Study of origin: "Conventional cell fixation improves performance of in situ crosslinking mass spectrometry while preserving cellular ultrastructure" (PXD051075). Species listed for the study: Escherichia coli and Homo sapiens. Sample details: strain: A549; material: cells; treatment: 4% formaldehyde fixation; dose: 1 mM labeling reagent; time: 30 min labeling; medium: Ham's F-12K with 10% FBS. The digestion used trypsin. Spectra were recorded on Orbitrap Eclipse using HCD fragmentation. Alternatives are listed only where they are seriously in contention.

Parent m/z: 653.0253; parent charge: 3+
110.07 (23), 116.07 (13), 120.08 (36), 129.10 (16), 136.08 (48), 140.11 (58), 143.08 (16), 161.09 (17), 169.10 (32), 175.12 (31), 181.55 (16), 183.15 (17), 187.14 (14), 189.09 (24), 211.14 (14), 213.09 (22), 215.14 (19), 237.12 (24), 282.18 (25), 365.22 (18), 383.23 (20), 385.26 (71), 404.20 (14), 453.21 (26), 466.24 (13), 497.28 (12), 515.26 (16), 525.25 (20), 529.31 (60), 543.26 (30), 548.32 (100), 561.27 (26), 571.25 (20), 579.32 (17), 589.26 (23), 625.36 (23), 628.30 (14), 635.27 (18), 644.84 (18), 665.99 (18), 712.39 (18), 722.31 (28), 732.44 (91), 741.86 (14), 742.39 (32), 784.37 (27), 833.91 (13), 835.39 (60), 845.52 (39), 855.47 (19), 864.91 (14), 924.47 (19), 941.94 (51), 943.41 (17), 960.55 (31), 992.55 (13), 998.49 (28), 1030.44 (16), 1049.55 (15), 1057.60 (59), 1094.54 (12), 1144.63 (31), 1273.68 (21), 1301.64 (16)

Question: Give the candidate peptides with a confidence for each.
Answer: STPAITLESPDIK[Propionyl]YPLR
Probability correct: 0.90

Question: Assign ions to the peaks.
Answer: 136.08 [Imm-Y]; 161.09 [a2]; 175.12 [y1]; 189.09 [b2]; 282.18 [internal PAI]; 383.23 [internal TPAI]; 385.26 [y3]; 529.31 [y8(2+)]; 548.32 [y4]; 625.36 [internal PAITLE]; 732.44 [y5]; 845.52 [y6]; 960.55 [y7]; 1057.60 [y8]; 1094.54 [b11-H2O]; 1144.63 [y9]; 1273.68 [y10]

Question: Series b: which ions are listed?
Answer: b2.